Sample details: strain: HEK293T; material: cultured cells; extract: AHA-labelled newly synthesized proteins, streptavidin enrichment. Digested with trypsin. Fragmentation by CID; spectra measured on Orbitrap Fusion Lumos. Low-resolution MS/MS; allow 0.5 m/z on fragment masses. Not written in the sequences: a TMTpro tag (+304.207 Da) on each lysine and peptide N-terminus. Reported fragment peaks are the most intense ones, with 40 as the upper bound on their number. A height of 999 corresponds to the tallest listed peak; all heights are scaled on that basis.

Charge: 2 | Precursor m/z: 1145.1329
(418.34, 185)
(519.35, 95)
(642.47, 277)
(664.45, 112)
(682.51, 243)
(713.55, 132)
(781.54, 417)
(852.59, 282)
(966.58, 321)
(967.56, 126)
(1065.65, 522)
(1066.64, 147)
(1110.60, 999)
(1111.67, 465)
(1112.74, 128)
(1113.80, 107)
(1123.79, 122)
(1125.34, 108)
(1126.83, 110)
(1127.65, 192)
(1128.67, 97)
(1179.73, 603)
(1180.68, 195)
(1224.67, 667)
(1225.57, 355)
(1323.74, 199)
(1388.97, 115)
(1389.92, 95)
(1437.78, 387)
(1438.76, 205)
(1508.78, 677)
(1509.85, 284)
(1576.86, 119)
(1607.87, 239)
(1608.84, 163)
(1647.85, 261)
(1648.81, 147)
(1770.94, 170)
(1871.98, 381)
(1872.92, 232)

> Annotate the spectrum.
418.34 b1 | 519.35 b2 | 642.47 y6 | 664.45 b3-H2O | 682.51 b3 | 713.55 y7 | 781.54 b4 | 852.59 b5 | 966.58 b6 | 967.56 b6 isotope | 1065.65 b7 | 1066.64 b7 isotope | 1110.60 y11 | 1111.67 y11 isotope | 1179.73 b8 | 1180.68 b8 isotope | 1224.67 y12 | 1225.57 y12 isotope | 1323.74 y13 | 1437.78 y14 | 1438.76 y14 isotope | 1508.78 y15 | 1509.85 y15 isotope | 1576.86 b12 | 1607.87 y16 | 1608.84 y16 isotope | 1647.85 b13 | 1648.81 b13 isotope | 1770.94 y17 | 1871.98 y18 | 1872.92 y18 isotope

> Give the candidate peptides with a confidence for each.
ITYVANVNPGGWAPASVLR
Confidence in the match: 99%
Alternatives: none in contention

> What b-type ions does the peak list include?
b1, b2, b3, b4, b5, b6, b7, b8, b12 and b13.

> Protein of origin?
Ceramide transfer protein (CERT1, Q9Y5P4), residues 577 to 595.

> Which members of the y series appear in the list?
y6, y7, y11, y12, y13, y14, y15, y16, y17 and y18.